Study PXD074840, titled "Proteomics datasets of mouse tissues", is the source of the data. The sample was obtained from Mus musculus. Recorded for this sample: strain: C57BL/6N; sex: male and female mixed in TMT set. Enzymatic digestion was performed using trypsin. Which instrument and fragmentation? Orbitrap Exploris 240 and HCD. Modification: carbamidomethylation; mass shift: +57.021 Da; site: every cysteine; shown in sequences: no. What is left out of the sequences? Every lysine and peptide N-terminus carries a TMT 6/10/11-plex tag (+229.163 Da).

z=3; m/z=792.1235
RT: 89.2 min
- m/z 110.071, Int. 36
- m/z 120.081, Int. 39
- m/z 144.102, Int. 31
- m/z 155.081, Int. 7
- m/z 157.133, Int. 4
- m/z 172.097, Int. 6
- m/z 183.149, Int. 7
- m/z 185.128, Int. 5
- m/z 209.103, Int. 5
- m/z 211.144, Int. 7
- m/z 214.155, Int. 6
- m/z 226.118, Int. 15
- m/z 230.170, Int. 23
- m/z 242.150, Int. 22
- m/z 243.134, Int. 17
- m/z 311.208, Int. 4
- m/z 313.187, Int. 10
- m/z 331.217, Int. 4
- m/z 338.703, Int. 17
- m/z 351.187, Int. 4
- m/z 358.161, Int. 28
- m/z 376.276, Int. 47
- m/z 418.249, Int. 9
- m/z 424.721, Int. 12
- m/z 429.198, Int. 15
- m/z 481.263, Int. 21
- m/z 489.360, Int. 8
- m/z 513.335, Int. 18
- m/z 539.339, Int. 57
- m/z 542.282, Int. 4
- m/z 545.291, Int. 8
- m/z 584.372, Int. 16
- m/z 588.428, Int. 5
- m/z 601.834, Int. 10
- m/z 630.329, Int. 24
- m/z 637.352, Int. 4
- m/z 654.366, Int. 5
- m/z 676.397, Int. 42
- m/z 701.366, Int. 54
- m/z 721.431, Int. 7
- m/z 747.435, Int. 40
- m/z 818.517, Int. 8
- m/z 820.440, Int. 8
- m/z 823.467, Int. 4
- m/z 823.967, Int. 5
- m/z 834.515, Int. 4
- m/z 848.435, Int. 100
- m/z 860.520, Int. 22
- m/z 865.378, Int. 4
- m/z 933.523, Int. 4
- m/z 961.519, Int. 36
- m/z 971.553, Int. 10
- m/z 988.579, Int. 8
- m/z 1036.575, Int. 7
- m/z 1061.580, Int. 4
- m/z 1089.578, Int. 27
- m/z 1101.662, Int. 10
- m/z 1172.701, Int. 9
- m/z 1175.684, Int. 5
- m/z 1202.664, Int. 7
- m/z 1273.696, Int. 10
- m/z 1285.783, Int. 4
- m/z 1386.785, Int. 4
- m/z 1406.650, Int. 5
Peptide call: TSPDAFIQLALQLAHYK - very high, 99%
PTMs: only the fixed ones; Elemental formula: C105[13C]8H178N24[15N]2O29; Mass error: +1.0 ppm; Explained intensity: 70%; Backbone bonds with an ion: 15 of 16; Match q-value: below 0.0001; Protein's organism: Mus musculus; Measured neutral mass: 2373.349 Da
Marked peaks: 376.276 [y1], 539.339 [y2], 676.397 [y3], 338.703 [y3^2], 747.435 [y4], 860.520 [y5], 988.579 [y6], 1101.662 [y7], 1172.701 [y8], 1285.783 [y9], 331.217 [b1], 418.249 [b2], 630.329 [b4], 701.366 [b5], 848.435 [b6], 961.519 [b7], 1089.578 [b8], 1202.664 [b9], 1273.696 [b10], 1386.785 [b11], 971.553 [y6-NH3], 820.440 [a6], 933.523 [a7], 1061.580 [a8], 157.133 [int LA-CO], 185.128 [int LA], 209.103 [int AH], 214.155 [int IQ-CO], 242.150 [int IQ], 313.187 [int QLA], 110.071 [Imm-H], 120.081 [Imm-F], 230.170 [tag ion]